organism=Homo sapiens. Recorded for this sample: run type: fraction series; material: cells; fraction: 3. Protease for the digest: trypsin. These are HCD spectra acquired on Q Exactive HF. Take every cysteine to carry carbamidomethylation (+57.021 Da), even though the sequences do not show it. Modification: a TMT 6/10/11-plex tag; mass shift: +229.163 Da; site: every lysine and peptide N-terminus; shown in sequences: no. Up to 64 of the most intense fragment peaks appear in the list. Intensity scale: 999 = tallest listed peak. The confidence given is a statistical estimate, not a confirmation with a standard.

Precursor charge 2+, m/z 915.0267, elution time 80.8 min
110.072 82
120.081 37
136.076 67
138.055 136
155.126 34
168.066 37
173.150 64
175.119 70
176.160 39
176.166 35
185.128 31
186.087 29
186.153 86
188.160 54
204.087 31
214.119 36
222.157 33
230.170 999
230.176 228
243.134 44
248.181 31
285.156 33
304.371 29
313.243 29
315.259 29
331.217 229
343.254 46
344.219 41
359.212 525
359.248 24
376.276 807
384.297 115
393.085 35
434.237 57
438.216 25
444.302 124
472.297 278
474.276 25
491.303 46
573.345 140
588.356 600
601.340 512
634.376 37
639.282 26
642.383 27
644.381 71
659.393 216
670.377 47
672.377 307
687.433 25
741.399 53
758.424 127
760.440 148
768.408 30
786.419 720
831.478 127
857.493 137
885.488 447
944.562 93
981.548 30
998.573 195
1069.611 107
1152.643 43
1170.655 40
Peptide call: ELEANVLATAPDK
P(correct): 0.99
Monoisotopic mass: 1828.0348 Da | Matched intensity: 82% | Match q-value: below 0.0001 | Source protein: Structural maintenance of chromosomes protein 4 (SMC4, Q9NTJ3) | Position in protein: 841-853 | Protein's organism: Homo sapiens | Order not shown by the fragments: none
Annotation:
- y1, 376.276
- y2, 491.303
- y3, 588.356
- y4, 659.393
- y5, 760.440
- y6, 831.478
- y7, 944.562
- b1, 359.212
- b2, 472.297
- b3, 601.340
- b4, 672.377
- b5, 786.419
- b6, 885.488
- b7, 998.573
- b8, 1069.611
- b9, 1170.655
- y1-NH3, 359.248
- y2-NH3, 474.276
- y11-H2O^2+, 670.377
- b5-H2O, 768.408
- b7-NH3, 981.548
- b9-H2O, 1152.643
- a1, 331.217
- a2, 444.302
- a3, 573.345
- a4, 644.381
- a5, 758.424
- a6, 857.493
- internal LA, 185.128
- internal AN, 186.087
- internal NV, 214.119
- internal LE, 243.134
- internal ANV, 285.156
- cleaved tag, 230.170